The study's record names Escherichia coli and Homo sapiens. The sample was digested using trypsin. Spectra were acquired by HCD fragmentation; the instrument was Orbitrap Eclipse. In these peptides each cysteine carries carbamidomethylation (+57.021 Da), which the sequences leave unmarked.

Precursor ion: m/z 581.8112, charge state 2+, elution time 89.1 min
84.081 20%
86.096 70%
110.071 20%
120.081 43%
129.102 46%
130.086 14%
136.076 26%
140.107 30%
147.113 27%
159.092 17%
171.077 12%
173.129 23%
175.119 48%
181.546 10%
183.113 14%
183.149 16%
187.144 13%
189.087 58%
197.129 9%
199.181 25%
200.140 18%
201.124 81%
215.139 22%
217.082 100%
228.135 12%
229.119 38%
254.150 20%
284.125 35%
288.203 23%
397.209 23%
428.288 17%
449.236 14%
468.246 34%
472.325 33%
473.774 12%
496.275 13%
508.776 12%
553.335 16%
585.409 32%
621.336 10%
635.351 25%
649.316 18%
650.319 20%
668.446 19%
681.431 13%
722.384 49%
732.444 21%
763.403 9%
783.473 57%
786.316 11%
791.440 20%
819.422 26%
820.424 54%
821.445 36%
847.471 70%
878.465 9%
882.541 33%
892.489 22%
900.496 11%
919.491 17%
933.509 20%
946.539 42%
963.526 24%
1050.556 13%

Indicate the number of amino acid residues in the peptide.
Its length is 9 residues.

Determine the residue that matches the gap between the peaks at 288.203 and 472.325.
A difference of 184.122 is observed; it matches lysine (K) with propionylation, residue mass 184.121.

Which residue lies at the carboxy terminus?
It is arginine (R).

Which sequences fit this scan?
  SEVDM[Oxidation]LK[Propionyl]IR (90%)

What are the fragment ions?
- b2, 217.082
- imm. L/I, 86.096
- y6, 847.471
- a2, 189.087
- y6-CH4SO, 783.473
- y1, 175.119
- y7, 946.539
- y7-CH4SO, 882.541
- y3, 472.325
- y4, 585.409
- y2, 288.203
- y5, 732.444
- y5-CH4SO, 668.446
- y7(2+), 473.774